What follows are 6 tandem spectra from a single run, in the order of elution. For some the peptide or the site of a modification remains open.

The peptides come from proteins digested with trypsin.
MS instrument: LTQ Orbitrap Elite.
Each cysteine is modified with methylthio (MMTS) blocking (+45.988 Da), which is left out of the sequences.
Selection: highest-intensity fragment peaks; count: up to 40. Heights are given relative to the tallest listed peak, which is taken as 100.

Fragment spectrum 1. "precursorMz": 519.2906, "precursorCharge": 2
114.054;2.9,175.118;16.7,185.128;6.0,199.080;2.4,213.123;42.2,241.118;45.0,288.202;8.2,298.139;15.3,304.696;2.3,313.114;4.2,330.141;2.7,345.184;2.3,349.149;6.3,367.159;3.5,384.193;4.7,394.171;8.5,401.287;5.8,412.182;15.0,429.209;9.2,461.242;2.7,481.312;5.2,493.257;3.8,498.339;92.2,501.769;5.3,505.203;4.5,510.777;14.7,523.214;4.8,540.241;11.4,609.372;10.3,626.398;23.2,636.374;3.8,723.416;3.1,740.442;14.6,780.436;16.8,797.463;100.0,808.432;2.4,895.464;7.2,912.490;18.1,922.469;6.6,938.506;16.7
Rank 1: (+26)-VDGNQPLIR (prob. 0.85)
Modified residues: an acetaldehyde adduct on the N-terminus | Calculated mass: 1036.5665 Da | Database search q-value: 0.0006 | Neutral mass: 1036.567 Da
Labelled peaks:
m/z 175.118: y1
m/z 213.123: a2
m/z 241.118: b2
m/z 288.202: y2
m/z 298.139: b3
m/z 394.171: b4-H2O
m/z 401.287: y3
m/z 412.182: b4
m/z 481.312: y4-NH3
m/z 498.339: y4
m/z 510.777: precursor-NH3(2+)
m/z 523.214: b5-NH3
m/z 540.241: b5
m/z 609.372: y5-NH3
m/z 626.398: y5
m/z 723.416: y6-NH3
m/z 740.442: y6
m/z 780.436: y7-NH3
m/z 797.463: y7
m/z 895.464: y8-NH3
m/z 912.490: y8

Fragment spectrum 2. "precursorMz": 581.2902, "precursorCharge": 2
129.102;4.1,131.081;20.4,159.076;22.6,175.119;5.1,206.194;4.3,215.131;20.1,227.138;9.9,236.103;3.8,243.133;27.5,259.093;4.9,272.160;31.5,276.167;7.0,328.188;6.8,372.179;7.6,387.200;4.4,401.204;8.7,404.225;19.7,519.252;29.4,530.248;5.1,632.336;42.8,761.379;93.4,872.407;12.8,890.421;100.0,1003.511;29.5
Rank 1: SALEELN(deam)QTR (prob. 0.98)
Modified residues: deamidation on N7 | Calculated mass: 1160.5673 Da | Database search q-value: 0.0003 | Neutral mass: 1160.566 Da
Labelled peaks:
m/z 131.081: a2
m/z 159.076: b2
m/z 175.119: y1
m/z 243.133: internal LE
m/z 259.093: internal EE
m/z 272.160: b3
m/z 276.167: y2
m/z 372.179: internal LEE
m/z 387.200: y3-NH3
m/z 401.204: b4
m/z 404.225: y3
m/z 519.252: y4
m/z 530.248: b5
m/z 632.336: y5
m/z 761.379: y6
m/z 872.407: y7-H2O
m/z 890.421: y7
m/z 1003.511: y8

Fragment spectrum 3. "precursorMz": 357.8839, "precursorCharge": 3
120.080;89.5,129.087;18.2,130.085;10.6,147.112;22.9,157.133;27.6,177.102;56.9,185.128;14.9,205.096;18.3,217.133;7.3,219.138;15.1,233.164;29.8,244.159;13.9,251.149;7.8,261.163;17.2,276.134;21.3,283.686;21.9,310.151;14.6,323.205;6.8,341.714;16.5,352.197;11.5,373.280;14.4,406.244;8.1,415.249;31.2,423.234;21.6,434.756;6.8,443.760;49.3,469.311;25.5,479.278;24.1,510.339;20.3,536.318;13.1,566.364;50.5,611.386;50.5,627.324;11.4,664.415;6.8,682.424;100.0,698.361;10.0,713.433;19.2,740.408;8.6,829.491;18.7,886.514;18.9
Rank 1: IAGFATHLLK isolated at M+1 (prob. 0.99)
Modified residues: none | Calculated mass: 1069.6284 Da | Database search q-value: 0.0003 | Neutral mass: 1070.630 Da (M+1 peak)
Labelled peaks:
m/z 120.080: imm F
m/z 130.085: y1-NH3
m/z 147.112: y1
m/z 157.133: a2
m/z 177.102: internal GF-CO
m/z 185.128: b2
m/z 205.096: internal GF
m/z 251.149: internal HL
m/z 276.134: internal AGF
m/z 310.151: internal ATH
m/z 341.714: y6(2+)
m/z 352.197: internal THL
m/z 373.280: y3
m/z 406.244: y7-H2O(2+)
m/z 415.249: y7(2+)
m/z 423.234: internal ATHL
m/z 434.756: y8-H2O(2+)
m/z 443.760: y8(2+)
m/z 479.278: y9(2+)
m/z 510.339: y4
m/z 611.386: y5
m/z 664.415: y6-H2O
m/z 682.424: y6
m/z 698.361: b7
m/z 829.491: y7
m/z 886.514: y8

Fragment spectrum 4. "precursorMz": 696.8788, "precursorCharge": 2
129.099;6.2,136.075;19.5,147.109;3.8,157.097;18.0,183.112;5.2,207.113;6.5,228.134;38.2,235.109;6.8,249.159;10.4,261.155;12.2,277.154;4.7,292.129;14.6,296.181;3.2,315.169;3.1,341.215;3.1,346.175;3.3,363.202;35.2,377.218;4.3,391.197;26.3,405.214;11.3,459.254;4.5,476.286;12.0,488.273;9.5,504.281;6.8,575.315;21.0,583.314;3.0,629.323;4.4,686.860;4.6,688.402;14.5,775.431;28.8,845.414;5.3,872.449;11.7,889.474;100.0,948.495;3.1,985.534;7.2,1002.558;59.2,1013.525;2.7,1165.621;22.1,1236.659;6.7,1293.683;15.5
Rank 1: VGAYIGSVDAAK(gg)K (prob. 0.30); or VGAYIGSVDAAKK(gg) (prob. 0.10)
Localization is not certain.
Neutral mass: 1391.743 Da
Labelled peaks, assuming the first:
m/z 136.075: imm Y
m/z 157.097: b2
m/z 207.113: internal AY-CO
m/z 228.134: b3
m/z 235.109: internal AY
m/z 249.159: internal YI-CO
m/z 277.154: internal YI
m/z 292.129: internal GAY
m/z 363.202: a4
m/z 391.197: b4
m/z 405.214: internal GAYI
m/z 476.286: a5
m/z 504.281: b5
m/z 583.314: y10(2+)
m/z 629.323: y5-NH3
m/z 872.449: y8-NH3
m/z 889.474: y8
m/z 985.534: y9-NH3
m/z 1002.558: y9
m/z 1165.621: y10
m/z 1236.659: y11
m/z 1293.683: y12

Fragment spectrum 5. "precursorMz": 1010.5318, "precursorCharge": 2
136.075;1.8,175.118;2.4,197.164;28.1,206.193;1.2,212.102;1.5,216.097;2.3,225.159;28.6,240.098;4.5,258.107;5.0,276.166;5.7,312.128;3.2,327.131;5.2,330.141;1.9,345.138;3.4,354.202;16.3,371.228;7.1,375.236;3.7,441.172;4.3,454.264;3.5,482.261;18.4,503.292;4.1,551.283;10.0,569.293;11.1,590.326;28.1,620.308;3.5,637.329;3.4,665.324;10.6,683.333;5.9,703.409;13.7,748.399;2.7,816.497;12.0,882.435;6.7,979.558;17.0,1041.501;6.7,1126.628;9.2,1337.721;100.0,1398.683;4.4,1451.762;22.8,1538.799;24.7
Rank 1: (+26)-VVEQSNPNFYLISQVTR (prob. 0.85)
Modified residues: an acetaldehyde adduct on the N-terminus | Calculated mass: 2019.0425 Da | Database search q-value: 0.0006 | Neutral mass: 2019.049 Da
Labelled peaks:
m/z 136.075: imm Y
m/z 175.118: y1
m/z 197.164: a2
m/z 212.102: internal NP
m/z 216.097: internal QS
m/z 225.159: b2
m/z 240.098: internal EQ-H2O
m/z 258.107: internal EQ
m/z 276.166: y2
m/z 312.128: internal QSN-H2O
m/z 327.131: internal EQS-H2O
m/z 330.141: internal QSN
m/z 345.138: internal EQS
m/z 354.202: b3
m/z 375.236: y3
m/z 454.264: a4
m/z 482.261: b4
m/z 503.292: y4
m/z 551.283: b5-H2O
m/z 569.293: b5
m/z 590.326: y5
m/z 665.324: b6-H2O
m/z 683.333: b6
m/z 703.409: y6
m/z 748.399: internal PNFYLI
m/z 816.497: y7
m/z 979.558: y8
m/z 1041.501: b9
m/z 1126.628: y9
m/z 1337.721: y11
m/z 1451.762: y12
m/z 1538.799: y13

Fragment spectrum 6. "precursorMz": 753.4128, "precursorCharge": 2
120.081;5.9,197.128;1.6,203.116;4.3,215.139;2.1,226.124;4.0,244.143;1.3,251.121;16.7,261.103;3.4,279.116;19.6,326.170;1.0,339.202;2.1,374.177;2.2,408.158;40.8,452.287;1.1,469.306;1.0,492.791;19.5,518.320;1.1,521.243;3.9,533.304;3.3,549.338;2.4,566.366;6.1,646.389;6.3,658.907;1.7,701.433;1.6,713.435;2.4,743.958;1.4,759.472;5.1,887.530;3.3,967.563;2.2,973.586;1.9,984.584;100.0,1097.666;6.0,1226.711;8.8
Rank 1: FMEIPQILSALSR isolated at M+1 (prob. 0.99)
Modified residues: none | Calculated mass: 1503.8119 Da | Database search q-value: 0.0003 | Neutral mass: 1504.811 Da (M+1 peak)
Labelled peaks:
m/z 120.081: imm F
m/z 244.143: y2-H2O
m/z 251.121: a2
m/z 261.103: b2-H2O
m/z 279.116: b2
m/z 339.202: internal IPQ
m/z 374.177: internal MEI
m/z 408.158: b3
m/z 452.287: internal IPQI
m/z 492.791: y9(2+)
m/z 521.243: b4
m/z 533.304: y5
m/z 549.338: y10(2+)
m/z 646.389: y6
m/z 759.472: y7
m/z 887.530: y8
m/z 967.563: y9-NH3
m/z 984.584: y9
m/z 1097.666: y10
m/z 1226.711: y11